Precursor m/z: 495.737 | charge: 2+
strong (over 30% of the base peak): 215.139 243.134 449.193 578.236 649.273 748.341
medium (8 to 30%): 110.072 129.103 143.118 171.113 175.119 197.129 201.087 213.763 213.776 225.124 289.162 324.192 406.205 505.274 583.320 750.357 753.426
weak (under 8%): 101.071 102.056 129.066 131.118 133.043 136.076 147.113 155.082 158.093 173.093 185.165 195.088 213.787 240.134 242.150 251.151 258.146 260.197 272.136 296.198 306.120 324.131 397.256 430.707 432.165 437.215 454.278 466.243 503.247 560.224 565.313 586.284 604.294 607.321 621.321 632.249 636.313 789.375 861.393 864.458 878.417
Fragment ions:
y1 175.119
y3 289.162
y4 449.193
y5 578.236
y6 649.273
y7 748.341
b2 243.134
y1-NH3 158.093
y3-NH3 272.136
y4-NH3 432.165
y5-H2O 560.224
y6-NH3 632.249
b2-H2O 225.124
b3-H2O 324.192
a1 102.056
a2 215.139
int. VA-CO 143.118
int. VA 171.113
int. AE-CO 173.093
int. AE 201.087
imm(C(cam)) 133.043
Assignment: ELVAEC[Carbamidomethyl]GGR (confidence 99%)
PTMs: carbamidomethylation on C6
Formula: C39H67N13O15S
Calculated mass: 989.4600 Da
Share of listed intensity explained: 61%
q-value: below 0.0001
Source protein: GTPase IMAP family member 1 (GIMAP1, Q8WWP7)
Position in protein: 176-184
Organism: Homo sapiens
Observed mass: 989.459 Da
Residues the ladder does not order: E1-L2

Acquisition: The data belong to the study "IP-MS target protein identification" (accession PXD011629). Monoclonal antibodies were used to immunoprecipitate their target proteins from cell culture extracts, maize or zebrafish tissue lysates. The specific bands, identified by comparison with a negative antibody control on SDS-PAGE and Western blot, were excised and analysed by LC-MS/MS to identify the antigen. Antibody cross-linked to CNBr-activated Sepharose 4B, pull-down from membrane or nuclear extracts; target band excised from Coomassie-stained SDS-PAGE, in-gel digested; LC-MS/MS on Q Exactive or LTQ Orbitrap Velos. Sample details: material: SDS-PAGE gel band of immunoprecipitate; treatment: immunoprecipitation with monoclonal antibody; extract: antibody pull-down, in-gel digest. Cleavage enzyme: trypsin. MS2 fragmentation method: HCD.